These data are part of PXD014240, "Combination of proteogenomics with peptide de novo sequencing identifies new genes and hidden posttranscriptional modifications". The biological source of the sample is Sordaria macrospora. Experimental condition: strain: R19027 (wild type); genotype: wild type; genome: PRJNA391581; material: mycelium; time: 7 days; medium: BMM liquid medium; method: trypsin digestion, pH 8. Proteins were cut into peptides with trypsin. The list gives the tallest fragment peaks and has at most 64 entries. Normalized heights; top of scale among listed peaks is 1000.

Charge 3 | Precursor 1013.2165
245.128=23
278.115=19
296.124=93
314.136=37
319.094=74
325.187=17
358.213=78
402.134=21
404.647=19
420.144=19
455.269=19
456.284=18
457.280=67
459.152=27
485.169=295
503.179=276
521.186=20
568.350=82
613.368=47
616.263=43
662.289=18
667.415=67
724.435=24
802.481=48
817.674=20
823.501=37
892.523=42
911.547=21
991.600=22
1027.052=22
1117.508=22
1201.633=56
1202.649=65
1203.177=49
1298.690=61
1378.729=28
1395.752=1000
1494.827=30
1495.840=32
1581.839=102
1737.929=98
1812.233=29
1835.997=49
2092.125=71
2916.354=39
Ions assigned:
| m/z | ion |
|---|---|
| 802.481 | y7 |
| 1298.690 | y12 |
| 1395.752 | y13 +P |
| 1494.827 | y14 +V |
| 1581.839 | y15 +S |
| 1737.929 | y17 +GV |
| 319.094 | b2 +[+42.0106]-M[+15.9949]E |
| 420.144 | b3 +T |
| 521.186 | b4 +T |
| 1201.633 | b10 |
| 245.128 | y2-17 |
| 358.213 | y3-17 |
| 1378.729 | y13-17 |
| 402.134 | b3-18 |
| 503.179 | b4-18 |
| 616.263 | b5-18 |
| 457.280 | internal-PFLV |
| 568.350 | internal-PLPFL |
| 613.368 | internal-PFLVGV |
| 667.415 | internal-PLPFLV |
| 1495.840 | y14 iso1 |
Sequence: [+42.0106]-M[+15.9949]ETTLPLPFLVGVSVPPGLNDIKEGLSR (high)
PTMs: acetylation on the N-terminus and oxidation on M1; Mass error: +2.3 ppm; Explained intensity: 68%; Bonds covered: 10 of 27; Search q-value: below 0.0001; Protein: Histidine biosynthesis trifunctional protein (SMACR_02870, A0A8S8ZWA6); Position in protein: 1-28; Taxon: Sordaria macrospora; Precursor neutral mass: 3036.628 Da